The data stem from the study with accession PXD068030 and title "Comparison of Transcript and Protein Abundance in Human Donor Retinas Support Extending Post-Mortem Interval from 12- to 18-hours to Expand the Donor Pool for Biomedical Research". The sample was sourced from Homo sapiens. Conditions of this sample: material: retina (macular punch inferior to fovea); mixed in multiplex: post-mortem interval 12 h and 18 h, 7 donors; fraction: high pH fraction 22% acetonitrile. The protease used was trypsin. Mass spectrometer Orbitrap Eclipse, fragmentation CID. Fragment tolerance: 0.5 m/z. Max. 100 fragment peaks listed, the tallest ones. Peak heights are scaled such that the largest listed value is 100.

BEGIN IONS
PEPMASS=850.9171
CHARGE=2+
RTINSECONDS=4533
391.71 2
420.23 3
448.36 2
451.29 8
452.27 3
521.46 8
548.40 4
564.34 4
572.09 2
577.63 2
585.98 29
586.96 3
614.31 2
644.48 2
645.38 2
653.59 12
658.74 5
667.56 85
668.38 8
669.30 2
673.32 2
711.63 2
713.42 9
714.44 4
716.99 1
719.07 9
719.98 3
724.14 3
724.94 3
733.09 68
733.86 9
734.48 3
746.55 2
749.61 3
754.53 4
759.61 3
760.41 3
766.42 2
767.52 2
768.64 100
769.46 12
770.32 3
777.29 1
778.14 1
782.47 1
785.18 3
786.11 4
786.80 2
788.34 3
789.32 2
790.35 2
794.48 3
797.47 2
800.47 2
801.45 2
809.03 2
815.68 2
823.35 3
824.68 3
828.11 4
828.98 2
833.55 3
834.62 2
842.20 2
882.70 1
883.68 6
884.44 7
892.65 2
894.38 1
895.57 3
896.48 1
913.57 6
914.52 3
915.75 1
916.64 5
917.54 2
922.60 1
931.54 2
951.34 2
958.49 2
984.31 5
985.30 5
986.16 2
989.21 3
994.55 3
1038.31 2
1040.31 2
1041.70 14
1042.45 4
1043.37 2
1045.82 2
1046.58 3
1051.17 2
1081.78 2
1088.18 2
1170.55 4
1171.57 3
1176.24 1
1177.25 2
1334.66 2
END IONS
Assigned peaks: 788.34: y6; 420.23: b1 +[TMTpro]-D; 614.31: b3 +GH; 713.42: b4 +V; 800.47: b5 +S; 913.57: b6 +L; 1041.70: b7 +Q; 1170.55: b8 +E; 585.98: b8(2+); 667.56: b9(2+) +Y; 733.09: b10(2+) +M; 768.64: b11(2+) +A; 884.44: y7-NH3; 895.57: b6-H2O; 714.44: b4 M+1; 789.32: y6 M+1; 896.48: b6-H2O M+1; 914.52: b6 M+1; 1171.57: b8 M+1
Best match: [TMTpro]-DGHVSLQEYMAF (prob. 99%)
Molecular formula: C70[13C]7H114N16[15N]2O23S
Calculated mass: 1699.8200 Da
Matched intensity: 59%
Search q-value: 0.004
Protein match: Spectrin alpha chain, non-erythrocytic 1 (SPTAN1, Q13813)
Location: 2383-2394
Taxon: Homo sapiens
Order taken from the database: G2-H3